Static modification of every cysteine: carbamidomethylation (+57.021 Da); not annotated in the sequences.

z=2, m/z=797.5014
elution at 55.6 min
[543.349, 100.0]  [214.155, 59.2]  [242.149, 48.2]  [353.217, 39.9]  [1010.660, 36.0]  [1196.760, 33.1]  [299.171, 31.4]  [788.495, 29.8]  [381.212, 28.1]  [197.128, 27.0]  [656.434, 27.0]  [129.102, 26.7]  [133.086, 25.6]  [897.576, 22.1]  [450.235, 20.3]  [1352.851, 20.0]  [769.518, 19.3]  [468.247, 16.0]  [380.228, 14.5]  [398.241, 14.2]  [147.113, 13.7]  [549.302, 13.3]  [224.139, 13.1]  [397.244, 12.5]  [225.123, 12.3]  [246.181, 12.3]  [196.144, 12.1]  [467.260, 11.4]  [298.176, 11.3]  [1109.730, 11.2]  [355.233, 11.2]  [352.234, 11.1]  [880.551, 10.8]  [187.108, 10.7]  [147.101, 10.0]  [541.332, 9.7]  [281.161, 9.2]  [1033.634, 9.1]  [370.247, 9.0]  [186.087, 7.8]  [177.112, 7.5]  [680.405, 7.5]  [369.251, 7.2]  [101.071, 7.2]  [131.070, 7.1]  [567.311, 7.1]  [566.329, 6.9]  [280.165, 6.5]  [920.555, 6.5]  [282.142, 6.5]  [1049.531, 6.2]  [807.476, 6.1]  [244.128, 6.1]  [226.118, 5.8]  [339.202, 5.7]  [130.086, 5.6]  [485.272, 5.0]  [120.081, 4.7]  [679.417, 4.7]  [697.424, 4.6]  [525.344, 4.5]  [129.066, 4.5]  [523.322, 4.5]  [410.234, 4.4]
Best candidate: QLGVSVIQLLPSLVK (confidence 0.99)
Elemental formula: C74H132N18O20
Calculated monoisotopic mass: 1592.9865 Da
Mass error: +1.1 ppm
Intensity explained: 76%
Bonds covered: 11 of 14
Matched peaks: {"y_5": 543.349, "a_2": 214.155, "b_2": 242.149, "y_9": 1010.660, "y_11": 1196.760, "b_3": 299.171, "parent-H2O^2+": 788.495, "b_4-NH3": 381.212, "y_6": 656.434, "y_1-H2O": 129.102, "y_8": 897.576, "y_13": 1352.851, "y_7": 769.518, "b_5-NH3": 468.247, "b_4-H2O": 380.228, "b_4": 398.241, "y_1": 147.113, "b_2-H2O": 224.139, "internal PSLV": 397.244, "b_2-NH3": 225.123, "y_2": 246.181, "b_5-H2O": 467.260, "internal LPS": 298.176, "y_10": 1109.730, "internal IQL": 355.233, "y_8-NH3": 880.551, "internal VS": 187.108, "b_3-H2O": 281.161, "b_10-H2O": 1033.634, "a_4": 370.247, "a_1": 101.071, "b_6-NH3": 567.311, "b_6-H2O": 566.329, "internal LPS-H2O": 280.165, "b_9-H2O": 920.555, "b_3-NH3": 282.142, "b_8-H2O": 807.476, "internal GVS": 244.128, "internal GVS-H2O": 226.118, "y_1-NH3": 130.086, "b_5": 485.272, "b_7-H2O": 679.417, "b_7": 697.424, "y_5-H2O": 525.344}

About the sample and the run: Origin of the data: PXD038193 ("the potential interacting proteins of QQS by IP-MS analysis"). The sample is from Arabidopsis thaliana. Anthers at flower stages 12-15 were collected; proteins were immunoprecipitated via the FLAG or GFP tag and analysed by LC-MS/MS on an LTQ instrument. Cleaved with trypsin. Peptides were fragmented with HCD and the spectra were recorded on LTQ.